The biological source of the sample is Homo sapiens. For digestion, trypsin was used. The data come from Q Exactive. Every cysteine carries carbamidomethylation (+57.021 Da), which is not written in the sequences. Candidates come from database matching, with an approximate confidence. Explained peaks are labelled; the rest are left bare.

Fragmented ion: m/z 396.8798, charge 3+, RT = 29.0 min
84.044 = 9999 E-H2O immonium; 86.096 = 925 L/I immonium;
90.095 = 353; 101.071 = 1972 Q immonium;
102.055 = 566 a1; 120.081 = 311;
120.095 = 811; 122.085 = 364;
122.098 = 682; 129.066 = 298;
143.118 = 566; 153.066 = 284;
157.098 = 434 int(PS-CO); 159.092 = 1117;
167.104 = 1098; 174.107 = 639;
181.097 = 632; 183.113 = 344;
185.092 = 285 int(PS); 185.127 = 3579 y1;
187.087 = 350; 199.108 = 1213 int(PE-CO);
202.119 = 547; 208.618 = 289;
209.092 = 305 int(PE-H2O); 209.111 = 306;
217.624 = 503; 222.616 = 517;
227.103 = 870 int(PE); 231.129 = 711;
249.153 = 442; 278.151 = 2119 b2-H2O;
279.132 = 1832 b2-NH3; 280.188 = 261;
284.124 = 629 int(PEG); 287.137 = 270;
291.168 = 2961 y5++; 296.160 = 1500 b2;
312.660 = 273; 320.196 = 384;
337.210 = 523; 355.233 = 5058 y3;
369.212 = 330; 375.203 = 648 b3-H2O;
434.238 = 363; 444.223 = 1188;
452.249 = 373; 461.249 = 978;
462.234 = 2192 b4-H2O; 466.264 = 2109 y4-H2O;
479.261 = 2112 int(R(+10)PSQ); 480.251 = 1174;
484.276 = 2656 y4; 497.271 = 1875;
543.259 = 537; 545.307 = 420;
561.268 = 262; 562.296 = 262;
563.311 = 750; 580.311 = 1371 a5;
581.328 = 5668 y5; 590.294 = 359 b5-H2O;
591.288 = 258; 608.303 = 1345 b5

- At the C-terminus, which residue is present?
  Arginine [R].

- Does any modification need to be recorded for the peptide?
  Yes. Present: a heavy SILAC label on R2 and a heavy SILAC label on R10.

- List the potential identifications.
  ER(+10)PSQPEGLR(+10)
Posterior probability: 99%